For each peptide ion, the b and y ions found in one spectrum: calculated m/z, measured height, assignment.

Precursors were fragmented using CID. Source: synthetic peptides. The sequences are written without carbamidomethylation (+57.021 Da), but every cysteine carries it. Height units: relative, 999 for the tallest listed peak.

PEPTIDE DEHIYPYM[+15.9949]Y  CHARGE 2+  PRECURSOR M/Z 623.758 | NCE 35
182.081	41	y(1)
329.117	255	y(2)
378.172	6	b(6)^2
382.136	27	b(3)
492.180	69	y(3)
495.220	55	b(4)
501.723	21	y(7)^2
533.221	999	b(8)^2
589.233	374	y(4)
658.283	308	b(5)
752.296	30	y(5)
755.336	41	b(6)
865.380	6	y(6)
918.399	72	b(7)
1002.439	4	y(7)
1065.435	175	b(8)
1131.482	1	y(8)

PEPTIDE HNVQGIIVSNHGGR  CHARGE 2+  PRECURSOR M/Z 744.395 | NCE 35
232.140	6	y(2)
252.109	180	b(2)
289.162	47	y(3)
351.178	145	b(3)
420.228	11	y(8)^2
426.221	92	y(4)
431.251	6	b(8)^2
479.236	147	b(4)
505.281	17	y(10)^2
536.258	63	b(5)
540.264	100	y(5)
569.310	47	y(11)^2
600.318	23	b(11)^2
618.844	23	y(12)^2
627.296	484	y(6)
649.342	269	b(6)
657.339	22	b(13)^2
675.865	473	y(13)^2
726.364	999	y(7)
762.426	173	b(7)
839.448	699	y(8)
861.494	229	b(8)
948.526	39	b(9)
952.532	126	y(9)
1009.554	615	y(10)
1062.569	55	b(10)
1137.612	495	y(11)
1199.628	49	b(11)
1236.681	570	y(12)
1256.649	20	b(12)
1313.671	29	b(13)
1350.724	84	y(13)

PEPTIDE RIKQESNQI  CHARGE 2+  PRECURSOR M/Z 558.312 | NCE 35
260.160	116	y(2)
270.192	263	b(2)
371.714	40	b(6)^2
374.203	50	y(3)
398.287	501	b(3)
428.735	163	b(7)^2
480.261	293	y(8)^2
492.765	743	b(8)^2
526.346	999	b(4)
655.389	249	b(5)
718.337	122	y(6)
742.421	85	b(6)
846.432	37	y(7)
856.464	442	b(7)
984.522	30	b(8)

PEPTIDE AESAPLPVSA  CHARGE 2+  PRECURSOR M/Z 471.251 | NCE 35
177.087	192	y(2)
201.087	79	b(2)
276.155	13	y(3)
288.119	23	b(3)
359.156	272	b(4)
373.208	704	y(4)
456.209	554	b(5)
486.292	123	y(5)
569.293	999	b(6)
583.345	410	y(6)
654.382	34	y(7)
666.346	39	b(7)
741.414	72	y(8)
765.414	523	b(8)
852.446	168	b(9)
870.457	57	y(9)

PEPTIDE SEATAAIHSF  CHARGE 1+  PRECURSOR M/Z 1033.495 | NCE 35
389.167	38	b(4)
390.177	457	y(3)
460.204	18	b(5)
503.261	145	y(4)
531.241	139	b(6)
574.298	133	y(5)
644.325	156	b(7)
645.336	90	y(6)
746.383	73	y(7)
781.384	996	b(8)
817.420	245	y(8)
868.416	999	b(9)

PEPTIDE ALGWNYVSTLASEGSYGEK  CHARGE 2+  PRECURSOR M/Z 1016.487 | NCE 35
333.177	27	y(3)
428.229	20	b(4)
464.206	8	y(9)^2
496.240	45	y(4)
520.748	2	y(10)^2
542.272	29	b(5)
571.272	4	y(11)^2
583.272	40	y(5)
614.788	3	y(12)^2
640.294	212	y(6)
664.322	3	y(13)^2
705.336	75	b(6)
745.854	4	y(14)^2
769.336	163	y(7)
802.876	9	y(15)^2
804.404	177	b(7)
856.368	552	y(8)
891.436	44	b(8)
895.915	51	y(16)^2
927.405	681	y(9)
980.968	13	y(18)^2
992.484	52	b(9)
1040.490	243	y(10)
1105.568	120	b(10)
1141.537	297	y(11)
1176.605	142	b(11)
1228.569	999	y(12)
1263.637	37	b(12)
1327.638	383	y(13)
1392.679	53	b(13)
1449.701	18	b(14)
1490.701	161	y(14)
1536.733	17	b(15)
1604.744	162	y(15)
1699.796	19	b(16)
1756.818	7	b(17)
1790.823	2	y(16)
1847.845	9	y(17)
1885.860	23	b(18)

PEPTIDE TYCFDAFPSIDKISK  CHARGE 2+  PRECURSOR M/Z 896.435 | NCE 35
265.118	9	b(2)
347.229	22	y(3)
425.149	48	b(3)
444.263	5	y(8)^2
475.324	83	y(4)
517.798	3	y(9)^2
553.316	6	y(10)^2
572.217	20	b(4)
590.351	57	y(5)
610.830	4	y(11)^2
684.364	20	y(12)^2
687.244	72	b(5)
703.435	22	y(6)
723.324	14	b(12)^2
758.281	55	b(6)
764.379	417	y(13)^2
790.467	48	y(7)
823.382	7	b(14)^2
845.911	45	y(14)^2
887.520	999	y(8)
905.350	43	b(7)
1002.403	8	b(8)
1034.588	334	y(9)
1089.435	5	b(9)
1105.625	318	y(10)
1202.519	34	b(10)
1220.652	199	y(11)
1317.546	20	b(11)
1367.721	168	y(12)
1445.641	11	b(12)
1527.751	51	y(13)
1558.725	99	b(13)
1645.757	26	b(14)
1690.815	1	y(14)

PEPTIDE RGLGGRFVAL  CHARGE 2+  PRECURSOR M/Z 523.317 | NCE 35
203.139	241	y(2)
214.130	34	b(2)
221.132	3	b(5)^2
299.183	746	b(6)^2
302.207	19	y(3)
303.192	2	y(5)^2
327.214	45	b(3)
360.214	13	y(7)^2
372.717	300	b(7)^2
384.235	72	b(4)
416.756	11	y(8)^2
422.251	409	b(8)^2
441.257	161	b(5)
445.266	18	y(9)^2
449.276	385	y(4)
457.770	999	b(9)^2
597.358	63	b(6)
605.377	23	y(5)
662.398	57	y(6)
719.420	231	y(7)
744.426	4	b(7)
832.504	218	y(8)
843.495	14	b(8)
889.525	826	y(9)
914.532	95	b(9)

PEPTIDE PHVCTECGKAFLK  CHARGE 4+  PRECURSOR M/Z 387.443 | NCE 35
118.063	1	b(2)^2
147.113	56	y(1)
167.597	4	b(3)^2
204.136	8	y(3)^2
235.119	297	b(2)
239.655	8	y(4)^2
247.613	84	b(4)^2
260.197	18	y(2)
275.155	65	y(7)^3
298.136	37	b(5)^2
318.169	8	y(8)^3
332.213	30	y(6)^2
334.187	185	b(3)
351.851	55	y(9)^3
357.157	18	b(9)^3
362.658	64	b(6)^2
380.836	699	b(10)^3
405.195	95	y(10)^3
407.265	27	y(3)
412.228	323	y(7)^2
438.218	130	y(11)^3
442.673	21	b(7)^2
471.184	60	b(8)^2
476.750	165	y(8)^2
478.302	999	y(4)
494.218	71	b(4)
527.273	530	y(9)^2
535.231	22	b(9)^2
570.750	19	b(10)^2
595.266	33	b(5)
606.397	6	y(5)
607.289	68	y(10)^2
644.284	106	b(11)^2
663.419	1	y(6)
700.826	1	b(12)^2
724.308	13	b(6)
725.352	3	y(12)^2
823.449	6	y(7)
884.339	2	b(7)
941.360	1	b(8)

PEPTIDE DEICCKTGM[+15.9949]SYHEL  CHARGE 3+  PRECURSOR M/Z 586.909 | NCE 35
245.077	167	b(2)
261.145	7	y(2)
281.137	2	y(4)^2
358.161	60	b(3)
398.171	28	y(6)^2
398.203	28	y(3)
403.662	7	b(6)^2
426.681	16	y(7)^2
454.186	25	b(7)^2
477.205	41	y(8)^2
482.697	13	b(8)^2
518.192	33	b(4)
541.253	75	y(9)^2
556.214	44	b(9)^2
561.267	27	y(4)
599.730	9	b(10)^2
621.268	151	y(10)^2
648.299	42	y(5)
678.222	21	b(5)
681.262	11	b(11)^2
701.283	999	y(11)^2
749.792	49	b(12)^2
757.825	746	y(12)^2
795.334	24	y(6)
806.317	19	b(6)
814.313	71	b(13)^2
822.347	11	y(13)^2
852.356	30	y(7)
907.365	5	b(7)
953.403	15	y(8)
964.386	7	b(8)
1081.498	2	y(9)
1111.422	1	b(9)
1241.529	1	y(10)

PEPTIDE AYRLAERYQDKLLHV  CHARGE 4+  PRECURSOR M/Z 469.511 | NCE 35
196.108	1	b(3)^2
203.808	1	y(5)^3
235.108	4	b(2)
241.160	12	y(4)^2
242.150	5	y(6)^3
255.145	32	y(2)
288.169	8	b(5)^2
305.208	20	y(5)^2
339.191	8	y(8)^3
352.690	56	b(6)^2
362.721	5	y(6)^2
368.229	48	y(3)
391.209	35	b(3)
391.224	35	y(9)^3
422.879	18	b(10)^3
430.741	32	b(7)^2
457.917	66	y(11)^3
481.313	53	y(4)
495.612	6	y(12)^3
503.272	43	b(12)^3
504.293	10	b(4)
508.282	3	y(8)^2
512.272	17	b(8)^2
540.967	55	b(13)^3
547.646	30	y(13)^3
575.330	12	b(5)
576.301	61	b(9)^2
586.653	999	b(14)^3
609.408	10	y(5)
633.815	234	b(10)^2
650.854	6	y(10)^2
686.373	8	y(11)^2
697.862	44	b(11)^2
704.373	13	b(6)
724.435	6	y(6)
754.404	19	b(12)^2
810.946	15	b(13)^2
852.494	1	y(7)
860.474	1	b(7)
1015.557	1	y(8)
1023.537	1	b(8)

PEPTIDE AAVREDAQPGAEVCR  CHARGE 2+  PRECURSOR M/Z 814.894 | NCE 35
242.150	4	b(3)
335.150	14	y(2)
357.182	10	b(7)^2
398.251	57	b(4)
421.212	6	b(8)^2
434.218	152	y(3)
458.719	6	y(8)^2
494.237	7	y(9)^2
498.249	14	b(10)^2
527.294	57	b(5)
533.767	5	b(11)^2
563.261	29	y(4)
598.289	21	b(12)^2
616.272	12	y(11)^2
634.298	24	y(5)
642.321	923	b(6)
691.319	31	y(6)
694.323	45	y(12)^2
713.358	93	b(7)
743.857	40	y(13)^2
779.376	39	y(14)^2
788.372	537	y(7)
841.416	404	b(8)
916.431	58	y(8)
938.469	12	b(9)
987.468	999	y(9)
995.490	34	b(10)
1066.528	49	b(11)
1102.495	107	y(10)
1195.570	188	b(12)
1231.537	95	y(11)
1294.639	64	b(13)
1387.638	1	y(12)
1454.669	54	b(14)

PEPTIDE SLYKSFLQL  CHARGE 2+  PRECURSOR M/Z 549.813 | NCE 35
201.123	175	b(2)
260.160	94	y(2)
290.160	1	b(5)^2
364.187	88	b(3)
373.245	53	y(3)
420.237	56	b(7)^2
449.755	47	y(7)^2
484.266	999	b(8)^2
492.282	95	b(4)
506.297	5	y(8)^2
520.313	29	y(4)
579.314	30	b(5)
607.345	59	y(5)
726.382	65	b(6)
735.440	72	y(6)
839.466	332	b(7)
898.503	436	y(7)
967.525	196	b(8)
1011.587	1	y(8)